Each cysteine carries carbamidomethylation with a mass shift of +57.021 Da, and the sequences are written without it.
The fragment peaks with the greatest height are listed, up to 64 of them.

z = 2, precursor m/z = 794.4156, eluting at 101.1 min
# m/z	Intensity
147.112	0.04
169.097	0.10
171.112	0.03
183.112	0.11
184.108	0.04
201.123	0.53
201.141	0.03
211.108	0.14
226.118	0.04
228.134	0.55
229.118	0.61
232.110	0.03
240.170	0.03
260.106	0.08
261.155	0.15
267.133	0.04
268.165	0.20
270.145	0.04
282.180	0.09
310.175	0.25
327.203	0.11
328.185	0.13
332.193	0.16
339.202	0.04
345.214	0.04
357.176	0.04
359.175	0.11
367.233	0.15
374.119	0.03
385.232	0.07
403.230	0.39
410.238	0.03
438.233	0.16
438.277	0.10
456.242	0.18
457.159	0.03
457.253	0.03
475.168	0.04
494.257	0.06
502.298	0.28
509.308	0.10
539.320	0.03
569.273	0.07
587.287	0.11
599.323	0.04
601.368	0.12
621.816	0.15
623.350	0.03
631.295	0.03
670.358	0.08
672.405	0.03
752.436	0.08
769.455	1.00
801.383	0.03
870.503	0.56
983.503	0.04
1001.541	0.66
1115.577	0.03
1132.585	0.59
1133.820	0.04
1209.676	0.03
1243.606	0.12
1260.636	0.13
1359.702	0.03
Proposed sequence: EVVQMMTPAVVAANK - 99%
Mods: none; Calculated monoisotopic mass: 1586.8160 Da; Matched intensity: 87%; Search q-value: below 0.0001; Precursor neutral mass: 1586.817 Da
Matched peaks: 147.112 [y1] | 261.155 [y2] | 332.193 [y3] | 403.230 [y4] | 502.298 [y5] | 601.368 [y6] | 672.405 [y7] | 769.455 [y8] | 385.232 [y8^2] | 870.503 [y9] | 1001.541 [y10] | 1132.585 [y11] | 1260.636 [y12] | 1359.702 [y13] | 229.118 [b2] | 328.185 [b3] | 456.242 [b4] | 587.287 [b5] | 752.436 [y8-NH3] | 1243.606 [y12-NH3] | 621.816 [y12-H2O^2] | 211.108 [b2-H2O] | 310.175 [b3-H2O] | 438.233 [b4-H2O] | 569.273 [b5-H2O] | 201.123 [a2] | 169.097 [int(PA)] | 171.112 [int(AV)] | 228.134 [int(VQ)] | 232.110 [int(QM-CO)] | 260.106 [int(QM)] | 268.165 [int(PAV)] | 270.145 [int(TPA)] | 327.203 [int(VVQ)] | 359.175 [int(VQM)] | 367.233 [int(PAVV)] | 509.308 [int(PAVVAA)]

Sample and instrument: Whole cell extracts or sucrose-gradient fractions digested with LysC/trypsin (iST PreOmics kit); nano-LC C18 with DMSO/formic acid gradients; data-dependent positive mode on Q Exactive (HCD) or LTQ Orbitrap Velos (CID); MaxQuant label-free quantification. Protein cleavage by trypsin. Precursor fragmentation: HCD.